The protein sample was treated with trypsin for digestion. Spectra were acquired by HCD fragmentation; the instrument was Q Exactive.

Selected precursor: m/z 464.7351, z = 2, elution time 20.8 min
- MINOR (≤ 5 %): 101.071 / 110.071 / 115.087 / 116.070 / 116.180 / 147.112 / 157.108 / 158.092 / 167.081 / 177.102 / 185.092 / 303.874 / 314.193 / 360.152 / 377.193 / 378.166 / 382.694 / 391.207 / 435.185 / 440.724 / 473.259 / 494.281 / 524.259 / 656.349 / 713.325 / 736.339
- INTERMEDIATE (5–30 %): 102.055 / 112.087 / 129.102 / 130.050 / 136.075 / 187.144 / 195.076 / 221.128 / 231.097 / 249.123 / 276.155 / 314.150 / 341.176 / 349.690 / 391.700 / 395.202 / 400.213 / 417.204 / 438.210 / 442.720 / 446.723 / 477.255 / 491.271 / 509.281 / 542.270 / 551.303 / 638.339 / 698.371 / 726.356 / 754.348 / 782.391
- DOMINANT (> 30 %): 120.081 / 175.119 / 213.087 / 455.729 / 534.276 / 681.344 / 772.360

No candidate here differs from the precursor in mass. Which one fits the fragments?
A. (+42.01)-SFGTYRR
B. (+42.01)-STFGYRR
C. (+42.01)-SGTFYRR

B, namely (+42.01)-STFGYRR. The b and y ions that match come to 6 for A, 12 for B and 6 for C.

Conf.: 99%
Matched peaks:
175.119 y1
494.281 y3
551.303 y4
276.155 y4^2+
698.371 y5
349.690 y5^2+
400.213 y6^2+
130.050 b1
231.097 b2
378.166 b3
435.185 b4
754.348 b6
157.108 y1-H2O
158.092 y1-NH3
314.193 y2-NH3
477.255 y3-NH3
534.276 y4-NH3
681.344 y5-NH3
341.176 y5-NH3^2+
782.391 y6-NH3
391.207 y6-H2O^2+
391.700 y6-NH3^2+
213.087 b2-H2O
360.152 b3-H2O
736.339 b6-H2O
102.055 a1
726.356 a6
455.729 p-H2O^2+
221.128 internal TF-CO
249.123 internal TF
377.193 internal GYR
524.259 internal FGYR
112.087 imm(R-NH3)
120.081 imm(F)
136.075 imm(Y)